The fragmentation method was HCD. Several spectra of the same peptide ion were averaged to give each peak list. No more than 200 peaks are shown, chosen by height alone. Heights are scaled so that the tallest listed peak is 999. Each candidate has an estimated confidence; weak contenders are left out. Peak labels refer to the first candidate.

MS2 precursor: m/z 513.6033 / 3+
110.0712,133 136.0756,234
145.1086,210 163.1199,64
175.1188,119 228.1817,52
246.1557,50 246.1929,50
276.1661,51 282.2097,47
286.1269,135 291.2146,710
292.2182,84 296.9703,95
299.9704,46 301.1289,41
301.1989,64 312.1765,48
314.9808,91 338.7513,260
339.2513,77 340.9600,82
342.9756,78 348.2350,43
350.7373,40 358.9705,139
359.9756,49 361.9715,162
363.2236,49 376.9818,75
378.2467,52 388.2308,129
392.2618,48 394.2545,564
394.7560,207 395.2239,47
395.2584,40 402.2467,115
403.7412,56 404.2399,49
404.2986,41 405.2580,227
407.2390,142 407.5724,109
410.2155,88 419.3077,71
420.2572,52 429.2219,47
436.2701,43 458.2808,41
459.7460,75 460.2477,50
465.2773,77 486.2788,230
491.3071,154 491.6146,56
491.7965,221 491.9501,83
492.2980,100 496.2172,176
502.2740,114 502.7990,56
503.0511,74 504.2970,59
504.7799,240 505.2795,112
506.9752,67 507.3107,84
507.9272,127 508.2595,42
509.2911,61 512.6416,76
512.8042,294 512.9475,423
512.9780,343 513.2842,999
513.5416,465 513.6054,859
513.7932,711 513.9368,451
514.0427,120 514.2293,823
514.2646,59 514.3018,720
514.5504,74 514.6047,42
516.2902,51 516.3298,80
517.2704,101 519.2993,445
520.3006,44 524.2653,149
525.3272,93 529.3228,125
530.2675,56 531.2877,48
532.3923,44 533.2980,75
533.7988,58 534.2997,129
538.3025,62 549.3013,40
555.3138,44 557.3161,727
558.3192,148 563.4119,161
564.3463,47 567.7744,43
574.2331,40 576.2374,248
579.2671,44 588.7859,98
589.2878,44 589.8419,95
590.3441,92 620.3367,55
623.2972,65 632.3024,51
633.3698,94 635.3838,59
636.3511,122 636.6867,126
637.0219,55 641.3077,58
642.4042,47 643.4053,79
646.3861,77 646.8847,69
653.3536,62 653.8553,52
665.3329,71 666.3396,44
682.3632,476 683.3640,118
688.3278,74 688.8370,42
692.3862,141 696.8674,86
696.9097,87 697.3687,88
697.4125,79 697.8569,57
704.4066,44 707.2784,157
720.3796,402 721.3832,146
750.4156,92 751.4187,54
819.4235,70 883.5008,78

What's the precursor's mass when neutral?
The m/z less the proton mass (1.00728), all multiplied by 3, is 1537.788 Da.

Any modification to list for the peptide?
Yes, the peptide carries an iTRAQ 4-plex tag on the N-terminus and an iTRAQ 4-plex tag on K10.

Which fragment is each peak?
110.07 = immonium H; 136.08 = immonium Y; 145.11 = cleaved tag; 291.21 = y1; 292.22 = y1 isotope; 388.23 = y2-NH3; 405.26 = y2; 410.22 = y5++; 429.22 = b6++; 458.28 = a3; 486.28 = b3; 502.27 = y3-NH3; 507.93 = prec-NH3+++; 508.26 = prec-NH3+++ isotope; 513.61 = prec+++; 513.94 = prec+++ isotope; 514.26 = prec+++ 2nd isotope; 514.60 = prec+++ 3rd isotope; 519.30 = y3; 520.30 = y3 isotope; 529.32 = a4; 557.32 = b4; 558.32 = b4 isotope; 567.77 = b8++; 641.31 = y9++; 665.33 = y4-NH3; 666.34 = y4-NH3 isotope; 682.36 = y4; 683.36 = y4 isotope; 692.39 = a5; 720.38 = b5; 721.38 = b5 isotope; 819.42 = y5

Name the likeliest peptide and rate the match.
{"(itraq4)-LNNAYHYNNK(itraq4)": "almost certain"}

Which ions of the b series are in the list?
b3, b4, b5, b6 and b8.

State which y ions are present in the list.
y1, y2, y3, y4, y5 and y9.

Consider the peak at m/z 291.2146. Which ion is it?
The m/z 291.2146 peak is y1, meaning the last residue (K), charge 1+.